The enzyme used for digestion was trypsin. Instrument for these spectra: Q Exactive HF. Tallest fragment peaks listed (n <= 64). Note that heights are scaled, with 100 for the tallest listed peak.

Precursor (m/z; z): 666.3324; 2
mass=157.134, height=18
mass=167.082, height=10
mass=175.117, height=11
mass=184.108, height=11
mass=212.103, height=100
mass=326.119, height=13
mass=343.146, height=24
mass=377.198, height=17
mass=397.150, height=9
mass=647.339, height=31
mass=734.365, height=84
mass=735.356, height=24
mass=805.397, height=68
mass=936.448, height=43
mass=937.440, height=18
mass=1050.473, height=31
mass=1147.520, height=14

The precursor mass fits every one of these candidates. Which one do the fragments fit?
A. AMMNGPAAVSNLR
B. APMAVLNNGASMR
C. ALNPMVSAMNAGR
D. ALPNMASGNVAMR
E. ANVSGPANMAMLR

D, i.e. ALPNMASGNVAMR.

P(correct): 0.99
Ion assignments: a(2) 157.134, y(1) 175.117, PN-CO internal 184.108, PN internal 212.103, PNM internal 343.146, y(3) 377.198, y(6) 647.339, y(7) 734.365, y(8) 805.397, y(9) 936.448, b(10)-H2O 937.440, y(10) 1050.473, y(11) 1147.520